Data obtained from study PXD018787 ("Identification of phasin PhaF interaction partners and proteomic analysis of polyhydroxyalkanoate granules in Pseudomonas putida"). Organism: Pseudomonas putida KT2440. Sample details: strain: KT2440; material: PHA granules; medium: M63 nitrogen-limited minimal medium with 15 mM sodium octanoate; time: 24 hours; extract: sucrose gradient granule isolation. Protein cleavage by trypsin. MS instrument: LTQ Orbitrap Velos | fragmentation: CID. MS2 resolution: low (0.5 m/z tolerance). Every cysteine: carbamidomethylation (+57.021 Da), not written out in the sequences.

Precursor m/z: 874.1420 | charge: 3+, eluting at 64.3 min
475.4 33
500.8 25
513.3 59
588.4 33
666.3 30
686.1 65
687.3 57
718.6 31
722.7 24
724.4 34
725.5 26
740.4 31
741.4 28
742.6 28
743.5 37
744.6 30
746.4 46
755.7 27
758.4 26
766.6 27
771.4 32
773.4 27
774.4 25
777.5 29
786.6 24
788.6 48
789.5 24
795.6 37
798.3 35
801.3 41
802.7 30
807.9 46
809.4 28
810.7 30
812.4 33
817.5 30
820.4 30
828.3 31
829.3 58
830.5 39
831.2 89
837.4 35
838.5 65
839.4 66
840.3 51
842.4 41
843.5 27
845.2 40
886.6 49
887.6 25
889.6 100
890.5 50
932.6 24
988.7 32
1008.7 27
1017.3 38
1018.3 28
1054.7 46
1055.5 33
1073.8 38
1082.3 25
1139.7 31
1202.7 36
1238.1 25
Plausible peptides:
1) KVTLAPLYPQFADSTVTTVIEQAK	almost certain
Mods: none
Molecular formula: C120H194N28O37
Cleavages seen: 9 of 23
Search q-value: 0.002
From protein: Ferrochelatase (hemH, Q88PV4)
Location: 118-141
Protein's organism: Pseudomonas putida
Residues the ladder does not order: K1-A5, P6-Y8, P9-Q10, F11-S14, T18-V19, E21-K24
Explained peaks:
475.4  y4
588.4  y5
788.6  y7
889.6  y8
988.7  y9
755.7  y14++
1054.7  y19++
513.3  b5
886.6  b8
766.6  b14++
1017.3  b19++
1073.8  b20++
789.5  y7 M+1
887.6  b8 M+1
890.5  y8 M+1